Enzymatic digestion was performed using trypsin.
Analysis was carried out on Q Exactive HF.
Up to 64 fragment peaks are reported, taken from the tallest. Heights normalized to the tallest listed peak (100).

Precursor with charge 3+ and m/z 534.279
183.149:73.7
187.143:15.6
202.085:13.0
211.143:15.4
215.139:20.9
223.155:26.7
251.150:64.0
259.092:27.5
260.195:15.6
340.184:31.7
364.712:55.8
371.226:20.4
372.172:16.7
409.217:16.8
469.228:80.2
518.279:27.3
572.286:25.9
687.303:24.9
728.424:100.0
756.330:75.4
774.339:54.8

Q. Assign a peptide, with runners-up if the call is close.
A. HLTGYDSVPIEEIK (confidence 0.99)

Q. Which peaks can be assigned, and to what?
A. int PI-CO at 183.149, int LT-CO at 187.143, int PI at 211.143, int LT at 215.139, a2+ at 223.155, b2+ at 251.150, int EE at 259.092, y2+ at 260.195, int PIE at 340.184, y6++ at 364.712, y3-H2O+ at 371.226, int IEE at 372.172, b4+ at 409.217, int PIEE at 469.228, y4+ at 518.279, b5+ at 572.286, b6+ at 687.303, y6+ at 728.424, b7-H2O+ at 756.330, b7+ at 774.339

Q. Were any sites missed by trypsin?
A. No missed sites.

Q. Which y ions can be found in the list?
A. y2, y4 and y6.